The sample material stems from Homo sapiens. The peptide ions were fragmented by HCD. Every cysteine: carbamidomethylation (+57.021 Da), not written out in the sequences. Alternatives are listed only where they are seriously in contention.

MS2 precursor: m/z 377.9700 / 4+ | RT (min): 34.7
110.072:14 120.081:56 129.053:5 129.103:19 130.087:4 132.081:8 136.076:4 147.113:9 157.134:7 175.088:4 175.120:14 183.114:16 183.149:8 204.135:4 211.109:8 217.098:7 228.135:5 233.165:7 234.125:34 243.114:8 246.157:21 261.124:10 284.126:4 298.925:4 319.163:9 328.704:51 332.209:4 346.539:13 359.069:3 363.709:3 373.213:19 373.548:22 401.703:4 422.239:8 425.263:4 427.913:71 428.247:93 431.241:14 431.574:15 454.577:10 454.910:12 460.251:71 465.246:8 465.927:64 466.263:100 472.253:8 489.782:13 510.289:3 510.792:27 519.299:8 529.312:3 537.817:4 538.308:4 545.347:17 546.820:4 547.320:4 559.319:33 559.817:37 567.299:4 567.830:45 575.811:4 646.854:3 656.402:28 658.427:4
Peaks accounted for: y1 +R (175.120), y2 +A (246.157), y11+++ (427.913), y12+++ +N (465.927), b2 +LN (228.135), b4 +FP (472.253), b9++ (519.299), b9+++ (346.539), b10++ +P (567.830), b2-NH3 (211.109), b9-NH3++ (510.792), b10-NH3++ (559.319), Imm-F (120.081), y11+++ isotope (428.247), y12+++ isotope (466.263), b10-NH3++ isotope (559.817)
Suggested sequence: LNFPGVRPRPEAR
ID confidence: 98%
Modifications: none | Matched intensity: 53% | From protein: Sialic acid-binding Ig-like lectin 10 (SIGLEC10, Q96LC7) | Residues the ladder does not order: F3-P4, G5-R9